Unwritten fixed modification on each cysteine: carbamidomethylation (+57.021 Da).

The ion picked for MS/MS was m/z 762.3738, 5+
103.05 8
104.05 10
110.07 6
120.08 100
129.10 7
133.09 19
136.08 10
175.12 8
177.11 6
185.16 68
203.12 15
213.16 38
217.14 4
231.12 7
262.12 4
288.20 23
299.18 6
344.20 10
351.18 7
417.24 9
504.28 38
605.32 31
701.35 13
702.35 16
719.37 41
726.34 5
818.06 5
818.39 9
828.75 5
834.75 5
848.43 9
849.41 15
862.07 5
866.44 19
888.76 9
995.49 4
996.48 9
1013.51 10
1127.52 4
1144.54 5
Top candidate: VLMVETHNEIYDKFKQSTHSIYMFFNTSELR (90%)
Formula: C172H259N43O51S2; Monoisotopic mass: 3806.8437 Da; Backbone bonds with an ion: 11 of 30; Organism: Homo sapiens; Order not fixed by the main ion series: V1-L2, V4-Y22
Peak labels:
103.05 8 unknown
104.05 10 immonium M
110.07 6 immonium H
120.08 100 immonium F
129.10 7 unknown
133.09 19 unknown
136.08 10 immonium Y
175.12 8 y1
177.11 6 unknown
185.16 68 a2
203.12 15 int MV-CO
213.16 38 b2
217.14 4 unknown
231.12 7 int MV
262.12 4 int FN
288.20 23 y2
299.18 6 unknown
344.20 10 b3
351.18 7 y6-H2O(2+)
417.24 9 y3
504.28 38 y4
605.32 31 y5
701.35 13 y6-H2O
702.35 16 y6-NH3
719.37 41 y6
726.34 5 unknown
818.06 5 unknown
818.39 9 unknown
828.75 5 unknown
834.75 5 unknown
848.43 9 y7-H2O
849.41 15 y7-NH3
862.07 5 unknown
866.44 19 y7
888.76 9 unknown
995.49 4 y8-H2O
996.48 9 y8-NH3
1013.51 10 y8
1127.52 4 y9-NH3
1144.54 5 y9

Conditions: The specimen is from Homo sapiens. Experimental condition: material: recombinant latency-associated peptide of TGF-beta1. Protease for the digest: trypsin. Fragmentation: HCD.